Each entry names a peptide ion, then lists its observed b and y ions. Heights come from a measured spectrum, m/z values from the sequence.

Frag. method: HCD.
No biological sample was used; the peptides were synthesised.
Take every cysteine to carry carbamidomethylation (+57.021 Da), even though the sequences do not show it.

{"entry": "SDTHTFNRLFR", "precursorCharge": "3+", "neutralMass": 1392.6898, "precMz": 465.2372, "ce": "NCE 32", "masses": [175.12, 203.07, 296.19, 304.11, 322.19, 353.21, 426.75, 435.27, 441.17, 477.27, 545.80, 596.32, 653.84, 953.53], "heights": [15, 17, 1, 1, 5, 3, 21, 6, 2, 100, 50, 41, 11, 1], "assignment": ["y1", "b2", "y4(2+)", "b3", "y2", "y5(2+)", "y6(2+)", "y3", "b4", "y7(2+)", "y8(2+)", "y9(2+)", "y10(2+)", "y7"]}

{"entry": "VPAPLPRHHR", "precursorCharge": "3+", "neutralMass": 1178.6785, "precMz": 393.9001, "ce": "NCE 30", "masses": [175.12, 197.13, 351.70, 408.24, 449.24, 456.77, 492.29, 540.81, 702.39], "heights": [18, 3, 9, 2, 3, 100, 46, 63, 2], "assignment": ["y1", "b2", "y5(2+)", "y6(2+)", "y3", "y7(2+)", "y8(2+)", "y9(2+)", "y5"]}

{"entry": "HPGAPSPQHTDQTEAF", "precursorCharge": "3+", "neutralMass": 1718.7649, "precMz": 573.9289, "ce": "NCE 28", "masses": [166.09, 235.12, 237.12, 274.13, 363.18, 366.17, 455.22, 505.74, 547.26, 563.26, 627.29, 677.81, 742.33, 743.33, 772.37, 777.85, 909.43], "heights": [100, 39, 41, 4, 6, 1, 1, 2, 4, 6, 20, 18, 54, 9, 3, 36, 2], "assignment": ["y1", "b2", "y2", "b6(2+)", "b4", "y3", "b9(2+)", "b10(2+)", "b6", "b11(2+)", "b12(2+)", "b13(2+)", "b14(2+)", "y14(2+)", "b8", "b15(2+)", "b9"]}

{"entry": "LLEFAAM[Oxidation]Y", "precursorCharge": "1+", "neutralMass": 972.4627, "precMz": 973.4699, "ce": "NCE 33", "masses": [182.08, 227.18, 329.12, 356.22, 400.15, 471.19, 503.29, 574.32, 618.26, 645.36, 792.40], "heights": [3, 73, 100, 73, 39, 15, 21, 15, 14, 27, 5], "assignment": ["y1", "b2", "y2", "b3", "y3", "y4", "b4", "b5", "y5", "b6", "b7"]}

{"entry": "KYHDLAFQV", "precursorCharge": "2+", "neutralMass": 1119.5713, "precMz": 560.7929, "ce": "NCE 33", "masses": [118.09, 246.14, 272.63, 292.17, 329.17, 364.69, 393.21, 429.22, 438.22, 464.25, 502.25, 544.25, 657.34, 692.36, 728.37, 829.42, 875.44, 1003.50], "heights": [56, 40, 4, 16, 16, 63, 12, 25, 91, 3, 44, 28, 25, 3, 100, 17, 69, 15], "assignment": ["y1", "y2", "b4(2+)", "b2", "b5(2+)", "b6(2+)", "y3", "b3", "b7(2+)", "y4", "b8(2+)", "b4", "b5", "y6", "b6", "y7", "b7", "b8"]}

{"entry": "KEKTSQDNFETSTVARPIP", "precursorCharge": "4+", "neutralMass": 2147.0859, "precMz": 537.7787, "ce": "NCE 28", "masses": [116.07, 258.14, 326.71, 377.23, 386.24, 403.19, 409.21, 436.87, 466.23, 471.27, 482.31, 532.59, 539.76, 553.35, 604.28, 608.30, 640.65, 652.41, 654.81, 666.35, 678.35, 698.32, 748.85, 753.46, 817.41, 840.49, 911.95, 931.45, 941.54, 1078.52], "heights": [88, 3, 3, 2, 1, 7, 6, 6, 14, 2, 9, 4, 29, 100, 46, 27, 9, 50, 23, 14, 20, 9, 15, 27, 6, 11, 3, 4, 4, 2], "assignment": ["y1", "b2", "y6(2+)", "y7(2+)", "b3", "b10(3+)", "b7(2+)", "b11(3+)", "b8(2+)", "y9(2+)", "y4", "b14(3+)", "b9(2+)", "y5", "b10(2+)", "b16(3+)", "b17(3+)", "y6", "b11(2+)", "y12(2+)", "b18(3+)", "b12(2+)", "b13(2+)", "y7", "b7", "y8", "b16(2+)", "b8", "y9", "b9"]}

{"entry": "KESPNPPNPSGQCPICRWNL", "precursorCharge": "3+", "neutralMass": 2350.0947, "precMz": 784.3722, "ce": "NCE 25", "masses": [132.10, 246.14, 258.14, 327.17, 345.18, 432.22, 432.71, 479.75, 481.24, 524.76, 553.27, 556.27, 559.77, 588.33, 617.30, 623.79, 652.31, 653.33, 697.31, 744.35, 745.84, 748.36, 750.38, 801.37, 802.38, 849.90, 861.44, 864.42, 882.40, 898.42, 958.49, 960.45, 1003.97, 1048.51, 1053.49, 1105.53, 1110.51, 1112.01, 1118.52, 1233.59, 1303.60, 1393.62], "heights": [4, 8, 2, 3, 8, 3, 5, 46, 2, 7, 3, 62, 31, 12, 21, 4, 4, 12, 55, 45, 5, 27, 3, 3, 8, 10, 7, 50, 3, 55, 100, 11, 2, 12, 13, 7, 6, 7, 22, 10, 7, 4], "assignment": ["y1", "y2", "b2", "b6(2+)", "b3", "y3", "b8(2+)", "y7(2+)", "b9(2+)", "b10(2+)", "b11(2+)", "b5", "y8(2+)", "y4", "b12(2+)", "y9(2+)", "y10(2+)", "b6", "b13(2+)", "y12(2+)", "b14(2+)", "y5", "b7", "y13(2+)", "b15(2+)", "y14(2+)", "y6", "b8", "b16(2+)", "y15(2+)", "y7", "b17(2+)", "y17(2+)", "b10", "b18(2+)", "b11", "b19(2+)", "y19(2+)", "y8", "b12", "y10", "b13"]}

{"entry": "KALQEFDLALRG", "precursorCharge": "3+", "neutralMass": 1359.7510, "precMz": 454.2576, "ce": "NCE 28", "masses": [200.14, 208.63, 221.14, 232.14, 265.18, 285.67, 313.22, 322.69, 345.22, 416.26, 416.71, 441.28, 529.35, 570.32, 644.37, 717.39, 791.44, 832.42, 945.50], "heights": [3, 3, 2, 4, 7, 4, 10, 1, 52, 100, 4, 10, 51, 48, 54, 6, 7, 43, 6], "assignment": ["b2", "y4(2+)", "b4(2+)", "y2", "y5(2+)", "b5(2+)", "b3", "y6(2+)", "y3", "y4", "b7(2+)", "b4", "y5", "b5", "y6", "b6", "y7", "b7", "b8"]}

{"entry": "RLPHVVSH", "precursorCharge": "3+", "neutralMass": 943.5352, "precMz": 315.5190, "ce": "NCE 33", "masses": [156.08, 243.11, 252.66, 270.19, 302.19, 342.18, 367.25, 441.25, 504.30], "heights": [100, 53, 20, 43, 4, 17, 19, 6, 38], "assignment": ["y1", "y2", "b4(2+)", "b2", "b5(2+)", "y3", "b3", "y4", "b4"]}

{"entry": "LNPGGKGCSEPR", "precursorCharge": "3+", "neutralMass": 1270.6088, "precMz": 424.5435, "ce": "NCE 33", "masses": [175.12, 228.13, 272.17, 417.20, 445.71, 474.22, 488.25, 522.75, 579.77, 648.28, 705.30, 890.41, 947.44], "heights": [20, 22, 43, 14, 15, 70, 17, 100, 13, 15, 80, 14, 24], "assignment": ["y1", "b2", "y2", "y7(2+)", "y8(2+)", "y9(2+)", "y4", "y10(2+)", "y11(2+)", "y5", "y6", "y8", "y9"]}